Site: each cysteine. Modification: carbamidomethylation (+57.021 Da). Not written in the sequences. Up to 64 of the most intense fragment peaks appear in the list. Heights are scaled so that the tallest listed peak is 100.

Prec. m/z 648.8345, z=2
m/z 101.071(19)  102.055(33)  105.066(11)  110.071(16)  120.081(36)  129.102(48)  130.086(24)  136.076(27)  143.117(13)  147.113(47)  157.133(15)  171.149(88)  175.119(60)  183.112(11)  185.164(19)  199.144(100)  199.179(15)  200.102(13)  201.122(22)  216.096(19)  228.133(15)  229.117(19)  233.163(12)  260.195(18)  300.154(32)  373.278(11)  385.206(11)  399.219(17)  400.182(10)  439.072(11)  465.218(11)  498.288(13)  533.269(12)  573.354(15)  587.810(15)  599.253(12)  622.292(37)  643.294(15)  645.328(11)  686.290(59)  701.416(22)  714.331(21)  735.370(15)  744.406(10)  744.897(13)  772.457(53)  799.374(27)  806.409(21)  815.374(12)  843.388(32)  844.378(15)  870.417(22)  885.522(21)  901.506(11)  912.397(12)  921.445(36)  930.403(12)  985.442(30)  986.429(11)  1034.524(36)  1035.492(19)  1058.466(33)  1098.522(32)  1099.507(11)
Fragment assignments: 175.119 = y1 +R; 599.253 = y4 +NYM(ox); 686.290 = y5 +S; 799.374 = y6 +I; 870.417 = y7 +A; 985.442 = y8 +D; 1098.522 = y9 +I; 199.144 = b2 +VV; 498.288 = b5 +IDA; 622.292 = y5-CH4SO; 806.409 = y7-CH4SO; 921.445 = y8-CH4SO; 1034.524 = y9-CH4SO; 171.149 = a2; 300.154 = int. IDA; 399.219 = int. VIDA; 136.076 = imm Y
Top candidate: VVIDAISNYM(ox)R - near certain
Monoisotopic mass: 1295.6544 Da
Precursor mass error: +0.1 ppm
Explained intensity: 43%
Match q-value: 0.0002
Observed mass: 1295.654 Da

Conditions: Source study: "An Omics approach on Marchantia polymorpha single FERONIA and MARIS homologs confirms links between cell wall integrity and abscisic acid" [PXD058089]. The sample analysed here came from Marchantia polymorpha. Recorded for this sample: run type: fraction series; material: thallus with rhizoids; pooled conditions: Tak-1, Tak-2, Mpfer-1, Mpmri-1; extract: strong cation exchange fractionation; fraction: SCX fraction 7. The protein sample was treated with trypsin for digestion. Setup: Q Exactive Plus, HCD.